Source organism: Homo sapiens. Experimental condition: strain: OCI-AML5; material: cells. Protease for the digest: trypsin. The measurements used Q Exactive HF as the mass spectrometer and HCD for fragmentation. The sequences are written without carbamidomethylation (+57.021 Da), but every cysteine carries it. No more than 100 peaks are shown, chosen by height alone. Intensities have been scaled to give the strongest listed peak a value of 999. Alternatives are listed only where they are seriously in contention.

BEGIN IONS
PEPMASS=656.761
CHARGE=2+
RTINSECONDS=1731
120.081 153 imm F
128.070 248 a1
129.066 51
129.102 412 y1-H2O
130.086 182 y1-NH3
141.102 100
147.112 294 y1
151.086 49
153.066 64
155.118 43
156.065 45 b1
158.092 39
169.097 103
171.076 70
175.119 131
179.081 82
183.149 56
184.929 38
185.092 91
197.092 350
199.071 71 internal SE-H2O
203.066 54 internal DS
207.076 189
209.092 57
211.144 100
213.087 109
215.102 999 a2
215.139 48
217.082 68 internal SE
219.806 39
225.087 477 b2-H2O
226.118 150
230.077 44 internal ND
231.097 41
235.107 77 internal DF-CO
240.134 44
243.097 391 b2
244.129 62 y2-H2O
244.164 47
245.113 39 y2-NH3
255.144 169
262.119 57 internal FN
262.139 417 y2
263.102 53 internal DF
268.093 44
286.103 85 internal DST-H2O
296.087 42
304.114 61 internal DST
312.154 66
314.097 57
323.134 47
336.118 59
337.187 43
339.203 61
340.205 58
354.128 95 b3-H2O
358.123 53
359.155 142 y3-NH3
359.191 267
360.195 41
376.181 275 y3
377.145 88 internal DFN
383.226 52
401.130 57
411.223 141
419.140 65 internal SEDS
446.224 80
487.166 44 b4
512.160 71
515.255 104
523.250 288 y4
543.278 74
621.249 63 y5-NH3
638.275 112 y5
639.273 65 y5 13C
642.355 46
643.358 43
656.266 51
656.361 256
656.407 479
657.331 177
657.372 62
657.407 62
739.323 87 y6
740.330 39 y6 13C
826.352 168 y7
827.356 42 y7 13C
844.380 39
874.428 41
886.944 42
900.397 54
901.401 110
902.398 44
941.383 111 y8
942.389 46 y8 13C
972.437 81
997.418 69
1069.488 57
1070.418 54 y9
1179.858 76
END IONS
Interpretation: [+26.0157]-ESEDSTDFNDK [high]
Calculated monoisotopic mass: 1311.5103 Da
Share of listed intensity explained: 53%
Bonds covered: 10 of 10
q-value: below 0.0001
Source protein: Small ribosomal subunit protein uS2m (MRPS2, Q9Y399)
Species: Homo sapiens
Stretches of unproven order: none